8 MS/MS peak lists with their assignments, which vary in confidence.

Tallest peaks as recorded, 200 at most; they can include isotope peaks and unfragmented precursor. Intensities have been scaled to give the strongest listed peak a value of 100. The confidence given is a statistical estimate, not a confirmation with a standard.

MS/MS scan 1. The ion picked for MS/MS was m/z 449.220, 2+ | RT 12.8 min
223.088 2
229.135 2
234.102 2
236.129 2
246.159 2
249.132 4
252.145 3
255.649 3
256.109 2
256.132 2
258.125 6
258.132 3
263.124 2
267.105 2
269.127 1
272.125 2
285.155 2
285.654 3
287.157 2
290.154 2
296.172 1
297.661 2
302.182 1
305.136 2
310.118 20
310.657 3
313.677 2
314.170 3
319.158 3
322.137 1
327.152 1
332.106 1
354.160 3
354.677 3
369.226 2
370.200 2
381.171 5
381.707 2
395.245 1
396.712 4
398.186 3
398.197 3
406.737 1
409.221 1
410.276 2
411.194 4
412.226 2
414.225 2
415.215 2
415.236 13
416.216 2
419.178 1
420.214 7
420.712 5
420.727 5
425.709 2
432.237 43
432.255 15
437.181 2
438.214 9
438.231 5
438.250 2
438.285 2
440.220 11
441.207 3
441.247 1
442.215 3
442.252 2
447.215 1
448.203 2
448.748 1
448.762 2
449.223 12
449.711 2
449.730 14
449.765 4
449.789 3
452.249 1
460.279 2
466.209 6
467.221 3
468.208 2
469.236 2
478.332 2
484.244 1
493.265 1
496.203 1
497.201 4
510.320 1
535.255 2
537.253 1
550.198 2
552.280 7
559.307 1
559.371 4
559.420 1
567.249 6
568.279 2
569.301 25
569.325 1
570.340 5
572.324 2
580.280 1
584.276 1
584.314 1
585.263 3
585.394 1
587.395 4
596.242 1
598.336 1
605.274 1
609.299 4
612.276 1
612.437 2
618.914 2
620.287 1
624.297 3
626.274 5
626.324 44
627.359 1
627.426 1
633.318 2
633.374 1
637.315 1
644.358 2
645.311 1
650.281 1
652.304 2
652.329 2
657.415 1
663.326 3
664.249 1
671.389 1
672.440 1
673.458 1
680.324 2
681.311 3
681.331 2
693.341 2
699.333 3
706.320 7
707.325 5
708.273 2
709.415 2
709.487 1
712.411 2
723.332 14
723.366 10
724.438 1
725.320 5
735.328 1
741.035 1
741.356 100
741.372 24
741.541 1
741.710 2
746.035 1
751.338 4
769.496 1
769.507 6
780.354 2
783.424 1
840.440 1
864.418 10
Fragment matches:
229.135	y2-NH3
246.159	y2
258.125	int WA
272.125	b3
285.155	y4 2+
310.118	int DGH
381.171	int GHW
415.215	y3-NH3
432.237	y3
438.214	a5
440.220	prec-H2O 2+
449.223	prec 2+
466.209	b5
496.203	int DGHW
552.280	y4-NH3
569.301	y4
609.299	y5-NH3
626.324	y5
723.332	b7
741.356	y6
Sequence: GVDGHWAR (almost certain, 99%)
Bonds covered: 6 of 7
Cleavage: one end was not made by the enzyme

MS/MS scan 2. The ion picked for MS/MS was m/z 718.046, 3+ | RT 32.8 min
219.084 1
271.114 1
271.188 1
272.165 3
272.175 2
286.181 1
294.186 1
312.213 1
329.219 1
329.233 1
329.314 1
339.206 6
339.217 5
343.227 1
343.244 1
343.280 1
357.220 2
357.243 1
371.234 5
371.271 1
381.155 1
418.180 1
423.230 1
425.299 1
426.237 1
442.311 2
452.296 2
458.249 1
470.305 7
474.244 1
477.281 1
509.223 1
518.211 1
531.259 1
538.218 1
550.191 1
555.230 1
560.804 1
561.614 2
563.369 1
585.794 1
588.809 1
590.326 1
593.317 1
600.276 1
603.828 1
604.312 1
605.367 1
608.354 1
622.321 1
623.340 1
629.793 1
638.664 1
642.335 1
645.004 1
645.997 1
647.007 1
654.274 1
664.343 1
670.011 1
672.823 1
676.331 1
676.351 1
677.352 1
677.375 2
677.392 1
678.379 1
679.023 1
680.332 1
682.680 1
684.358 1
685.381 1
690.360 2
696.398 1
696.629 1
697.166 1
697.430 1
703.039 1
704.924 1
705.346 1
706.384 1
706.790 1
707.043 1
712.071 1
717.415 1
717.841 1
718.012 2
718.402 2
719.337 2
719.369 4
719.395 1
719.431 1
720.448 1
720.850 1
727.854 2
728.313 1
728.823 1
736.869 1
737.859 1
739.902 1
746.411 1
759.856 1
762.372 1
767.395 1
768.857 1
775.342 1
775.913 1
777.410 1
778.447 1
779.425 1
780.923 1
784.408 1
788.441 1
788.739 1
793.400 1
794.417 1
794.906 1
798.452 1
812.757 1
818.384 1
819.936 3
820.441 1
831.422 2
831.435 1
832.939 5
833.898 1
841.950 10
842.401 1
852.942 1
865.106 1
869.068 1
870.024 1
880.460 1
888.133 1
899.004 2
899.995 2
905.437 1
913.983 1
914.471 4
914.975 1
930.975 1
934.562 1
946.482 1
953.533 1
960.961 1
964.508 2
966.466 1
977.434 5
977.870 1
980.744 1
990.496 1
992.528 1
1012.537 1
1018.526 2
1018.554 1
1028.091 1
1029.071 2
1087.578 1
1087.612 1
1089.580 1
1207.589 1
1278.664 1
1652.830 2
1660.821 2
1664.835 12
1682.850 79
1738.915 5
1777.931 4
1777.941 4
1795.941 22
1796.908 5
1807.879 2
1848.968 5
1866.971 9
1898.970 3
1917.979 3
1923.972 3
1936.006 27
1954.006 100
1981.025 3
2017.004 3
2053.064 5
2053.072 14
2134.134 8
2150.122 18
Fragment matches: no ion series assigned
Sequence: no peptide assigned

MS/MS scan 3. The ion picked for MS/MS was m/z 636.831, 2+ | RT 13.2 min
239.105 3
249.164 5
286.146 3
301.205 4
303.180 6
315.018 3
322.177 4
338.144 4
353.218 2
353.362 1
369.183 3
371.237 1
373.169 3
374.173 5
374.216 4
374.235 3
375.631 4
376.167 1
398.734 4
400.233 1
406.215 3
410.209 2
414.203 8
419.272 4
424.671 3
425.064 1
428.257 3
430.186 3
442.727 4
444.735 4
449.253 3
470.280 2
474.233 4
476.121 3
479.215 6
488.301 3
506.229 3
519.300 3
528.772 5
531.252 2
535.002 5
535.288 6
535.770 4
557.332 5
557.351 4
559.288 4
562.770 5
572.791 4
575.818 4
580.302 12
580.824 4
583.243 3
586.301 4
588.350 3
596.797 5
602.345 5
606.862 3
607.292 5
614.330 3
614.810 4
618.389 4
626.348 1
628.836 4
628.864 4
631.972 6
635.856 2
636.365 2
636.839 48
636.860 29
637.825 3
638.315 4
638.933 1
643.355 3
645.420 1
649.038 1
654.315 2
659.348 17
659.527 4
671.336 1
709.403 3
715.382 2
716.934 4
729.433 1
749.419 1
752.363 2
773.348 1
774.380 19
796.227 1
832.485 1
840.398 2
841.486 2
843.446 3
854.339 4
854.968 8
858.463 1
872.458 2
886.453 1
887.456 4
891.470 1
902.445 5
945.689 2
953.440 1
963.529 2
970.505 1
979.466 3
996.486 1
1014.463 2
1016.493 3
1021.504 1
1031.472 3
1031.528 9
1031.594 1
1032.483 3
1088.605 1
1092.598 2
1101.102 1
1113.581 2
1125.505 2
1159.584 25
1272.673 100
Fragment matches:
286.146	y3-NH3
303.180	y3
353.218	b3-H2O
371.237	b3
374.216	y4
470.280	y5-NH3
580.302	y11 2+
614.330	b5
654.315	b6-NH3
659.348	y7
671.336	b6
774.380	y8
902.445	y9
970.505	b9
1014.463	y10-NH3
1031.472	y10
1032.483	y10 iso1
1159.584	y11
Sequence: LKEQN(deam)GDIAGAR (almost certain, 99%)
Bonds covered: 8 of 11

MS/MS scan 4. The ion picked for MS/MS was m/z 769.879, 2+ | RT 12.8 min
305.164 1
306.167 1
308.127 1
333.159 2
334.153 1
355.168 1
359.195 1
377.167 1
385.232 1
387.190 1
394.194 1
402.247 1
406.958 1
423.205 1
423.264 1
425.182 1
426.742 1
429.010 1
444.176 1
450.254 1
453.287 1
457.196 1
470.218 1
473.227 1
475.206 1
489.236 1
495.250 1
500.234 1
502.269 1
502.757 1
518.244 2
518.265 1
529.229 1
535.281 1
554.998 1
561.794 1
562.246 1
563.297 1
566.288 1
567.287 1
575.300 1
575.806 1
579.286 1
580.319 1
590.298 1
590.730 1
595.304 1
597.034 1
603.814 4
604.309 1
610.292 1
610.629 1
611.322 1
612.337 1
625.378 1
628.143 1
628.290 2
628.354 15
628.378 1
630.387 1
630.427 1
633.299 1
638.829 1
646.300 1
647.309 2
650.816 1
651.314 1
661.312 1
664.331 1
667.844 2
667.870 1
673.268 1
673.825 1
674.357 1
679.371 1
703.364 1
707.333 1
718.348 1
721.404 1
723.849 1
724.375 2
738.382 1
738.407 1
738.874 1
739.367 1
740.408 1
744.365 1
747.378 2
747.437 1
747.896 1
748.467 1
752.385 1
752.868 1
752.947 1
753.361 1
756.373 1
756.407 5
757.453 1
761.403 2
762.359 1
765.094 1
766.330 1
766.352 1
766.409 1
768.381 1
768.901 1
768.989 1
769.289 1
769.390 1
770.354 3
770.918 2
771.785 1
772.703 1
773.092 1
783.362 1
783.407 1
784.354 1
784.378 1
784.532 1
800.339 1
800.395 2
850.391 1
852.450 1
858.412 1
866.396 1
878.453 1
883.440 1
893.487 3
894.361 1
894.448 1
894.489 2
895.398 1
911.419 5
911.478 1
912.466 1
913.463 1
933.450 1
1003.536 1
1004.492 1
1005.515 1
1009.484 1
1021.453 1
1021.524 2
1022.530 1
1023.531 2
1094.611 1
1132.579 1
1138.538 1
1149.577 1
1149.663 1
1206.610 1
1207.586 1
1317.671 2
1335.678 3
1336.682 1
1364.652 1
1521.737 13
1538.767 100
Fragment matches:
305.164	a2
333.159	b2
402.247	y3
500.234	b4-H2O
502.269	y8-H2O 2+
502.757	y8-NH3 2+
518.244	b4
566.288	y9-H2O 2+
575.300	y9 2+
595.304	y10-NH3 2+
603.814	y10 2+
611.322	y5-NH3
628.290	b5-H2O
628.354	y5
633.299	b10 2+
646.300	b5
667.844	y11 2+
673.825	b11-H2O 2+
738.407	y6-H2O
756.407	y6
766.330	b6-NH3
783.362	b6
911.419	b7
1004.492	y8-NH3
1021.524	y8
1022.530	y8 iso1
1132.579	y9-NH3
1149.577	y9
1206.610	y10
1364.652	b11
1538.767	prec
Sequence: (cam)-FQGQQHQPEQVR (about even, 40%); else other (about even, 60%)

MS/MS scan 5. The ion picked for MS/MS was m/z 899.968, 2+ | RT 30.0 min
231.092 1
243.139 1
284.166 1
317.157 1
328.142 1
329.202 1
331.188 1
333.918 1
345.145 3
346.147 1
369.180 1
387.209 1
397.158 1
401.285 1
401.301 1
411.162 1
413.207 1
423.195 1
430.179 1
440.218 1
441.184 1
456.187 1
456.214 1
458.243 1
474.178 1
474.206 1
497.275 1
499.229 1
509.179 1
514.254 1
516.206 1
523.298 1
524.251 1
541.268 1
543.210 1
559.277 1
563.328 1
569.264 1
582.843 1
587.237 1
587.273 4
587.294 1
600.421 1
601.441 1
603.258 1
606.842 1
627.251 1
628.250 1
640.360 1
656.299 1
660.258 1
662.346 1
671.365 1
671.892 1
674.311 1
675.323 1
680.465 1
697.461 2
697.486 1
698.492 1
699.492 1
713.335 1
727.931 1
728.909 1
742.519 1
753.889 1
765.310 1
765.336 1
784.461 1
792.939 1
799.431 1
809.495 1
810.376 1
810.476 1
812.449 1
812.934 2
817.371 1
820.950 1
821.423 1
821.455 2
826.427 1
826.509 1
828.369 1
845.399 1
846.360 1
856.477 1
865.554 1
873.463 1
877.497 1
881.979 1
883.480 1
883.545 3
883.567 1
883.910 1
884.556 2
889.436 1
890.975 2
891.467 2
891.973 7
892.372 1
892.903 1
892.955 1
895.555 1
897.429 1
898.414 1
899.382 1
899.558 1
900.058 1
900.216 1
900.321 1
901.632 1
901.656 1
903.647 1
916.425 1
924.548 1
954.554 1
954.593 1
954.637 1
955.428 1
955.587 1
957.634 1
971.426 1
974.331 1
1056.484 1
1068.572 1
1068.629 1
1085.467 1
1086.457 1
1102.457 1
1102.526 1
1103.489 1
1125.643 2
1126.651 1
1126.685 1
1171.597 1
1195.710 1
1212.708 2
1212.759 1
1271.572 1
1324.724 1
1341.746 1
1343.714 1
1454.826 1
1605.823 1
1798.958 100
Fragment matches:
345.145	b4
346.147	b4 iso1
401.285	y3
440.218	b5-H2O
559.277	a6
563.328	y11 2+
569.264	b6-H2O
587.273	b6
600.421	y5
606.842	y12 2+
656.299	b7-H2O
671.365	y13 2+
674.311	b7
697.486	y6
698.492	y6 iso1
809.495	y7-NH3
812.934	b17 2+
820.950	y16 2+
826.509	y7
883.545	y8
884.556	y8 iso1
890.975	prec-H2O 2+
954.593	y9
955.428	b11-H2O
1068.629	y10
1102.457	b12
1125.643	y11
1126.651	y11 iso1
1341.746	y13
1454.826	y14
1798.958	prec
Sequence: SAGELESGNAGEPAKLIR (highly likely, 90%)
Bonds covered: 13 of 17
Cleavage: one end was not made by the enzyme

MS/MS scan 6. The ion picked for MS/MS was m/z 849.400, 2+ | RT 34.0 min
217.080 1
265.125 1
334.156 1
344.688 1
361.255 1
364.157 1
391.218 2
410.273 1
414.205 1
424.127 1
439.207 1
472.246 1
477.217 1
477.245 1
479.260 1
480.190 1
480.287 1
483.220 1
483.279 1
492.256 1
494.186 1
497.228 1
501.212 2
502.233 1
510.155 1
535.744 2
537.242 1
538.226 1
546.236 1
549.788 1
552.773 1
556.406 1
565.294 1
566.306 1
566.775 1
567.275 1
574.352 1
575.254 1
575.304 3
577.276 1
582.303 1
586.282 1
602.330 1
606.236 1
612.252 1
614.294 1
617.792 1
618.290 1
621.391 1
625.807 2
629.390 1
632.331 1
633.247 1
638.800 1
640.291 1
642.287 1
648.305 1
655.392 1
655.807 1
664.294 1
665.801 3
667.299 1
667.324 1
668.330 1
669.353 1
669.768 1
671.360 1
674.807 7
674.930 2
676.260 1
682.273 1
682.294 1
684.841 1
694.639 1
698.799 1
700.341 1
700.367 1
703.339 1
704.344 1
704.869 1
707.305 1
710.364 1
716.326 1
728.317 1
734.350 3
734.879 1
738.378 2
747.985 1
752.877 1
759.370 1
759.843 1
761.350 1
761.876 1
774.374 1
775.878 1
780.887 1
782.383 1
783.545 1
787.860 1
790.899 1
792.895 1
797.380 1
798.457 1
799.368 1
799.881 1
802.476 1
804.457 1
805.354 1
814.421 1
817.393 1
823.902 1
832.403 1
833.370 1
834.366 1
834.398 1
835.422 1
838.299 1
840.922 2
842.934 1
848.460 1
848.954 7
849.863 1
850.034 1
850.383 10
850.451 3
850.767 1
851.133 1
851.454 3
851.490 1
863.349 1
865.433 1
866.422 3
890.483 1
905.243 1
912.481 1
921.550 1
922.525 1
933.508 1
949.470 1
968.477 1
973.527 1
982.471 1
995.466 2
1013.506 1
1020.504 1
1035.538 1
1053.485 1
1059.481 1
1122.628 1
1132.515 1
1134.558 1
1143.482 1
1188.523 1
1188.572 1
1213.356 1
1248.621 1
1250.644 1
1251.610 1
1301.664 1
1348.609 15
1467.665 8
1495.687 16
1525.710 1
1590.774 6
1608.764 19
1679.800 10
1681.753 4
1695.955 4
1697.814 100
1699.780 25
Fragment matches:
364.157	int TDF
391.218	b3
501.212	int HTDF
566.775	b9 2+
567.275	b9 2+ iso1
575.304	b5
665.801	b11-H2O 2+
674.807	b11 2+
703.339	y6
704.344	y6 iso1
738.378	b6
775.878	y13 2+
832.403	y7
866.422	b7
995.466	b8
1132.515	b9
1348.609	b11
1495.687	b12
1590.774	b13-H2O
1608.764	b13
1697.814	prec
Sequence: FSRSPYQEHTDFLA (highly likely, 85%); else other (less likely, 15%)
Bonds covered: 10 of 13
Cleavage: one end was not made by the enzyme

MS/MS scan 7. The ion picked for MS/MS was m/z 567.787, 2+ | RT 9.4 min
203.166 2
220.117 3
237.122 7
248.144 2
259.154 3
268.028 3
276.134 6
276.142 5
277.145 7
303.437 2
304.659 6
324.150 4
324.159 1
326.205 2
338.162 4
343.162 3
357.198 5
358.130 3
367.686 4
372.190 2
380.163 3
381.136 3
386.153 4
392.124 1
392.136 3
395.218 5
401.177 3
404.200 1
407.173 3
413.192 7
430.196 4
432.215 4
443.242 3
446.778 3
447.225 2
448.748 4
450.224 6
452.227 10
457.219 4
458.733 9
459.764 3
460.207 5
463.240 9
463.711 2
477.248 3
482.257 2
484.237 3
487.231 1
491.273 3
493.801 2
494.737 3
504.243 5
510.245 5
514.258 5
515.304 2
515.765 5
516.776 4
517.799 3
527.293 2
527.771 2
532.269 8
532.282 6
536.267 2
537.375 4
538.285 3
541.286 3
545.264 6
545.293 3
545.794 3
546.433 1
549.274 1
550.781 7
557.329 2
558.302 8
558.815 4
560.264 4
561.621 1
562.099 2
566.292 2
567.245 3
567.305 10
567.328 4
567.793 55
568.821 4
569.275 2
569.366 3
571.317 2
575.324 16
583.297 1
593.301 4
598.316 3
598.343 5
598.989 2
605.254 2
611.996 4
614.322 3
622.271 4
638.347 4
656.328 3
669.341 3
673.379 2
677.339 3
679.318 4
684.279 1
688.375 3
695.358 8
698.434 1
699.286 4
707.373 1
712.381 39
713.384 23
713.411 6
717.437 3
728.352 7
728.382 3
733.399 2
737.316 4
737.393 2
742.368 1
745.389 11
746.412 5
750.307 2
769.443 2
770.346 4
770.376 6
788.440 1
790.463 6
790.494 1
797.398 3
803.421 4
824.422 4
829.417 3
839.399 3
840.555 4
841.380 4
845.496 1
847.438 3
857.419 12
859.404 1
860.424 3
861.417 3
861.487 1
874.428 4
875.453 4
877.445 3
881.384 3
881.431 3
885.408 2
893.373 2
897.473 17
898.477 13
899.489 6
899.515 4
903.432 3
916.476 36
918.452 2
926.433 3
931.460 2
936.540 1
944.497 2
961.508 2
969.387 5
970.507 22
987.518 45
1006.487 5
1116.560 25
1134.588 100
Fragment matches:
248.144	a3
276.134	b3
372.190	y3-H2O
450.224	y7-NH3 2+
452.227	int HK(cam)E
458.733	y7 2+
494.737	b8 2+
532.269	a5
558.302	y4-NH3
560.264	b5
567.793	prec 2+
575.324	y4
695.358	y5-NH3
712.381	y5
713.384	y5 iso1
728.352	b6-NH3
745.389	b6
857.419	b7-NH3
874.428	b7
916.476	y7
987.518	y8
Sequence: FAGFHK(cam)ENK (about even, 55%); else FAGFHKE(cam)NK (less likely, 15%); else other (less likely, 30%)
The site of the modification is ambiguous.

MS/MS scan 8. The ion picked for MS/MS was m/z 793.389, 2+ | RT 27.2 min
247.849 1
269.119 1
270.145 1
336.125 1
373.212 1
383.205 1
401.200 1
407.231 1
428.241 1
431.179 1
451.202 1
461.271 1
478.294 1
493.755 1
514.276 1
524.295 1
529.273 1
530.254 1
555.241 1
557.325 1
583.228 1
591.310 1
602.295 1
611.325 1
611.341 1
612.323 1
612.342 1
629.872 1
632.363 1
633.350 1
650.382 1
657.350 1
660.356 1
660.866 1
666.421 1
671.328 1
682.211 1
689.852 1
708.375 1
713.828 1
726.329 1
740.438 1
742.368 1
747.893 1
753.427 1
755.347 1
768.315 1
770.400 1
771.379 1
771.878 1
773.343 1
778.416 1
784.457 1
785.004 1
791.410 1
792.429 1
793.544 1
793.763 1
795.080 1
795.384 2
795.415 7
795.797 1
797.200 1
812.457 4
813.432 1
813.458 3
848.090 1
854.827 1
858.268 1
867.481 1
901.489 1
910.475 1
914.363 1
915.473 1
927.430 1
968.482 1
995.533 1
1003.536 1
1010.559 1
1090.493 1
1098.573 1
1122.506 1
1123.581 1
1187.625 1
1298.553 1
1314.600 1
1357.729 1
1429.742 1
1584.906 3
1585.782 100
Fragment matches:
373.212	a3
401.200	b3
478.294	y3
530.254	b4
632.363	y5-H2O
633.350	y5-NH3
650.382	y5
773.343	b7
795.415	y6-H2O
813.432	y6
1314.600	y11
Sequence: (cam)-LTEEAGDYTAFRR (less likely, 25%); else other (more likely than not, 75%)

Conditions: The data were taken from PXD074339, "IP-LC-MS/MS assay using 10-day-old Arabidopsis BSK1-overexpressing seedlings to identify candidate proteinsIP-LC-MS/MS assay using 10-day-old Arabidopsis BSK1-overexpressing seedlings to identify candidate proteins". Sample from Arabidopsis thaliana. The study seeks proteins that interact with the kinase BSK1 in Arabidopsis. Seedling proteins extracted in sucrose/Tris buffer, anti-GFP magnetic bead immunoprecipitation, DTT reduction, iodoacetamide alkylation, trypsin digestion; Easy-nLC 1200 coupled to timsTOF Pro LC-MS/MS. The sample: material: seedlings; time: 10 days; extract: anti-GFP immunoprecipitation. Cleaved with trypsin. For these measurements the instrument was timsTOF Pro and fragmentation was done by CID.